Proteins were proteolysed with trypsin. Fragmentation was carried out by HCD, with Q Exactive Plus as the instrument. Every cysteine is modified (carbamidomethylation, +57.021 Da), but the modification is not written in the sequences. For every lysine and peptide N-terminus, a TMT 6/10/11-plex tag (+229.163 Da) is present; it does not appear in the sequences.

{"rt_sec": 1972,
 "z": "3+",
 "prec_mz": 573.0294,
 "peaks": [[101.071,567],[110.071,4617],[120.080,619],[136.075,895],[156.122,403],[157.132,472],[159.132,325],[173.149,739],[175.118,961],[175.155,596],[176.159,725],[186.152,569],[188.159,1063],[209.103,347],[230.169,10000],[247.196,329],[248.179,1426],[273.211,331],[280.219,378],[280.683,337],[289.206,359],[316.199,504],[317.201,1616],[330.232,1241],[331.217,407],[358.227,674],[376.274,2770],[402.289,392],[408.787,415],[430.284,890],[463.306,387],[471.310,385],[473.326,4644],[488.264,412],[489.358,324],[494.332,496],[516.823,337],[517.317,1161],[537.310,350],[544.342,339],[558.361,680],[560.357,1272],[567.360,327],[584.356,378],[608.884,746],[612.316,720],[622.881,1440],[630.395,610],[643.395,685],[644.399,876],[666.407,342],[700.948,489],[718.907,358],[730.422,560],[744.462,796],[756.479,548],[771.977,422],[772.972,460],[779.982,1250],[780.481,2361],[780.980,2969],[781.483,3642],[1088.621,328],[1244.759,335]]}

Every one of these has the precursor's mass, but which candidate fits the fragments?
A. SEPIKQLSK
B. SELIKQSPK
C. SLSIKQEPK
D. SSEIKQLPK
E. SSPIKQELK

C; SLSIKQEPK. Matches (b and y ions) = 4 for A, 8 for B, 14 for C, 6 for D and 4 for E.

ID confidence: near certain, 99%
Peak assignments: intact tag 230.169 | y2 473.326 | y1 376.274 | b1 317.201 | b7^2+ 622.881 | b3 517.317 | b2 430.284 | y7^2+ 644.399 | b6^2+ 558.361 | b4 630.395 | Q immonium 101.071 | y4 730.422 | b5^2+ 494.332 | y8^2+ 700.948 | a2 402.289 | y3-H2O 584.356 | a1 289.206 | y5^2+ 544.342 | b7 1244.759 | p-NH3^3+ 567.360